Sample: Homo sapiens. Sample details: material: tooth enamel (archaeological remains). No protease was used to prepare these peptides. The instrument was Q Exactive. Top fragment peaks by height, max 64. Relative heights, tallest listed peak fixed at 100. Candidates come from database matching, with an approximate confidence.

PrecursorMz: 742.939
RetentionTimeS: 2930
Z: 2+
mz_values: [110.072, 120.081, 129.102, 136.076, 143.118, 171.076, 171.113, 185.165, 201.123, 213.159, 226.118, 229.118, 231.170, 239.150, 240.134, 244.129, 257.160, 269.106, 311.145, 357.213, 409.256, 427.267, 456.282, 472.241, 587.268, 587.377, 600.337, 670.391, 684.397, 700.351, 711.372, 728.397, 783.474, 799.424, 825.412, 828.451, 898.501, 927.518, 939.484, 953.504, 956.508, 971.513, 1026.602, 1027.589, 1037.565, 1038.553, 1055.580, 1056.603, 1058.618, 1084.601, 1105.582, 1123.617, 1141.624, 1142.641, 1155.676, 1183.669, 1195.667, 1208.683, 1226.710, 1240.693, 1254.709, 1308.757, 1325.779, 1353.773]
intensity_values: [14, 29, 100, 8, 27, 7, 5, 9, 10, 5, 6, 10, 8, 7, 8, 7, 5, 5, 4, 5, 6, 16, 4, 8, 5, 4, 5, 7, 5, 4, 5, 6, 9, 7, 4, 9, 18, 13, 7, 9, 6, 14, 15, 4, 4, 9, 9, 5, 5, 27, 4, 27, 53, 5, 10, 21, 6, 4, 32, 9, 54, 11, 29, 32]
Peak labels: 231.170 (y2 +VI), 587.377 (y5 +KDL), 1058.618 (y9), 171.113 (b2 +GI), 427.267 (b4 +KQ), 670.391 (b6 +KD), 783.474 (b7 +I), 898.501 (b8 +D), 1026.602 (b9 +K), 1141.624 (b10 +D), 1254.709 (b11 +L), 1353.773 (b12 +V), 213.159 (y2-18), 684.397 (y6-18), 409.256 (b4-18), 1123.617 (b10-18), 143.118 (a2), 1226.710 (a11), 1325.779 (a12), 357.213 (int. KDI), 456.282 (int. KDLV), 472.241 (int. KDID)
ID: GIKQKDIDKDLVI [0.99]
Modified residues: none
Formula: C66H117N17O21
Matched intensity: 45%
Backbone bonds with an ion: 9 of 12
Species: Homo sapiens
Neutral mass: 1483.863 Da
Order not shown by the fragments: G1-I2, K3-Q4, K5-D6